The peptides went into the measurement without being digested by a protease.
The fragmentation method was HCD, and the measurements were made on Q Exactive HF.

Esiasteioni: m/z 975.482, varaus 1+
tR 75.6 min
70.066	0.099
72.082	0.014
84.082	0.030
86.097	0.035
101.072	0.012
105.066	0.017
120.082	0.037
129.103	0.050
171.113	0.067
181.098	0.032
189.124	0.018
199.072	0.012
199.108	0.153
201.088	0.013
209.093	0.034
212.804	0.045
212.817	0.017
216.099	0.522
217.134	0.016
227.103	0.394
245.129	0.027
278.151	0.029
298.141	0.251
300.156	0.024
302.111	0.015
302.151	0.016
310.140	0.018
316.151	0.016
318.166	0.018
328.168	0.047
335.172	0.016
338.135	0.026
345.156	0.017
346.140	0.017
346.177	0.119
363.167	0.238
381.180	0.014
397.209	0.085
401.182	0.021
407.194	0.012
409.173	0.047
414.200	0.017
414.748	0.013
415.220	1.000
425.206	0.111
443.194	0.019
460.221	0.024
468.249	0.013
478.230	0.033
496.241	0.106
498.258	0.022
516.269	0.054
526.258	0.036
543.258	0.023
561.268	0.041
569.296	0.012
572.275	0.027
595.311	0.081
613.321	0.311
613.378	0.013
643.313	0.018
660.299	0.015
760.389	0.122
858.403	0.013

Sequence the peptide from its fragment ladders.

The neutral mass calculated from the precursor m/z 975.482 and charge 1+ is 974.475 Da.

Series: y; read from: C-terminus; start: water plus a proton (19.018):
y2 189.124: +170.106 = maybe A + V, or G + L/I; order not shown
y3 318.166: +129.042 = E
y4 415.220: +97.054 = P
y5 516.269: +101.049 = T
y6 613.321: +97.052 = P
y7 760.389: +147.068 = F
The last y ion falls 215.09 short of MH+, which corresponds to maybe N + T, or Q + S; order not shown

From a start of one proton (1.007), the b ions read from the N-terminal end:
b2 216.099: +215.092 = maybe N + T, or Q + S; order not shown
b3 363.167: +147.068 = F
b4 460.221: +97.054 = P
b5 561.268: +101.047 = T
b? 858.403: +297.135 = residues not identified by this step
Subtract the last b ion from the whole peptide (MH+, less water): 99.07 = V

Between the cleavages of b 858.403 and y 189.124, by the precursor mass: 71.04 = A

So far the sequence reads <gap 215.092>FPTPEAV, with masses in place of the unread parts.

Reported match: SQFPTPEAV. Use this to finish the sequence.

Gap 215.092 -> SQ (215.091)
The peptide's calculated mass is 974.471 Da.

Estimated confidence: 0.99
Fragment assignments: 70.066 [Imm-P] | 72.082 [Imm-V] | 101.072 [Imm-Q] | 120.082 [Imm-F] | 171.113 [y2-H2O] | 181.098 [int PT-H2O] | 189.124 [y2] | 199.108 [int PT] | 201.088 [int EA] | 209.093 [int PE-H2O] | 216.099 [b2] | 217.134 [int FP-CO] | 227.103 [int PE] | 245.129 [int FP] | 298.141 [int PEA] | 300.156 [y3-H2O] | 318.166 [y3] | 328.168 [int FPT-H2O] | 335.172 [a3] | 346.177 [int FPT] | 363.167 [b3] | 397.209 [y4-H2O] | 415.220 [y4] | 425.206 [int PTPE] | 443.194 [b4-NH3] | 460.221 [b4] | 496.241 [int PTPEA] | 498.258 [y5-H2O] | 516.269 [y5] | 543.258 [b5-H2O] | 561.268 [b5] | 595.311 [y6-H2O] | 613.321 [y6] | 760.389 [y7] | 858.403 [b8]